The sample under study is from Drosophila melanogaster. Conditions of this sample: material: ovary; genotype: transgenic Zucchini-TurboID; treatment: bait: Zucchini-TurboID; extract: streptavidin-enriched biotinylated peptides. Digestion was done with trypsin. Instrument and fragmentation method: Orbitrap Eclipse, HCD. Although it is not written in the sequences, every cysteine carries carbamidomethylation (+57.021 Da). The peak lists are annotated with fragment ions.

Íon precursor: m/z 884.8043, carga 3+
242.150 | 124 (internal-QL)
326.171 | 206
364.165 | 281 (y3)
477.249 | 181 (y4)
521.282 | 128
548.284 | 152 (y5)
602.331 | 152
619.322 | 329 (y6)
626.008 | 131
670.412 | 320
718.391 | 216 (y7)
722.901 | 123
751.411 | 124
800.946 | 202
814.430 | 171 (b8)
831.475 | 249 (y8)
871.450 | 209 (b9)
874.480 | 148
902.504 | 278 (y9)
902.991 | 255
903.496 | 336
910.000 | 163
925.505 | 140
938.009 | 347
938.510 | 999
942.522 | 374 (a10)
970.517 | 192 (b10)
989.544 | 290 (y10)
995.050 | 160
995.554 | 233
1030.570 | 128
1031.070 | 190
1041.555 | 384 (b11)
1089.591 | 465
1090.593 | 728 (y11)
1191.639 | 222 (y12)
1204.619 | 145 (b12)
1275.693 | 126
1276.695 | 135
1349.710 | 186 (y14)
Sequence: SPTSVTQLGVAYVSATTSALVAAIGCK (prob. 0.99)
Molecular formula: C115H194N30O39S
Calculated mass: 2651.3840 Da
Error: +2.7 ppm
Cleavages seen: 16 of 26
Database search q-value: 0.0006
Protein match: Sideroflexin-2 (Sfxn2, Q9VVW3)
Residues: 139-165
Order taken from the database: S1-L8, S14-A15, G25-K27